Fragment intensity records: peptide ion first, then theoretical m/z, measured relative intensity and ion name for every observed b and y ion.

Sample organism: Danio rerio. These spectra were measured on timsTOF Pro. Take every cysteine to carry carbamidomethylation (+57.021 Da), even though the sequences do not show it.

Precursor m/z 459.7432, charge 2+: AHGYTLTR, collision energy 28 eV
209.103 46 b2
266.125 10 b3
276.167 21 y2
389.251 51 y3
429.188 9 b4
490.298 22 y4
530.236 34 b5
653.362 76 y5
710.383 100 y6
847.442 35 y7

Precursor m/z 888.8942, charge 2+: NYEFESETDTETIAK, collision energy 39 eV
218.150 42 y2
278.114 91 b2
331.234 30 y3
407.156 100 b3
432.282 7 y4
554.225 37 b4
561.324 27 y5
662.372 19 y6
683.267 35 b5
777.399 20 y7
878.447 34 y8
1007.489 7 y9
1094.521 31 y10
1115.416 21 b9
1223.564 19 y11
1370.632 7 y12

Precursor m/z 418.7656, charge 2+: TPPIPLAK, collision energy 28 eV
218.150 6 y2
296.160 6 b3
331.234 6 y3
409.245 2 b4
428.287 100 y4
506.297 4 b5
541.371 11 y5
619.381 3 b6
638.424 25 y6
735.476 4 y7

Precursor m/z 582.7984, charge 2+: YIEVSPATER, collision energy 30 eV
277.155 16 b2
304.162 5 y2
405.209 5 y3
406.197 41 b3
476.246 7 y4
505.266 6 b4
573.299 33 y5
592.298 6 b5
660.331 100 y6
689.350 4 b6
759.400 23 y7
760.388 9 b7
888.442 78 y8
1001.526 14 y9

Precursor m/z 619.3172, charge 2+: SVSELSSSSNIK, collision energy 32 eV
260.197 19 y2
274.140 19 b3
374.240 15 y3
403.182 12 b4
461.272 13 y4
516.266 9 b5
548.304 18 y5
603.298 16 b6
635.336 100 y6
722.368 53 y7
835.452 54 y8
964.495 5 y9
1051.527 28 y10

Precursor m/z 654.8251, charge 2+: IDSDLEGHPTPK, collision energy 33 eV
229.118 47 b2
244.166 46 y2
316.150 14 b3
345.213 39 y3
431.177 53 b4
442.266 78 y4
544.261 21 b5
579.325 28 y5
636.346 78 y6
673.304 11 b6
730.325 20 b7
765.389 100 y7
867.384 14 b8
878.473 20 y8
964.437 14 b9
993.500 23 y9
1065.485 7 b10
1080.532 20 y10
1195.559 27 y11

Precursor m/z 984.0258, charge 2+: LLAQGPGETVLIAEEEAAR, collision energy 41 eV
227.175 69 b2
298.213 74 b3
317.193 18 y3
426.271 64 b4
446.236 82 y4
483.293 33 b5
575.278 69 y5
580.345 21 b6
704.321 64 y6
766.409 51 b8
775.358 75 y7
867.457 38 b9
888.442 100 y8
966.525 15 b10
1001.526 54 y9
1079.609 48 b11
1100.595 51 y10
1201.642 20 y11
1387.706 34 y13
1484.759 15 y14
1521.816 34 b15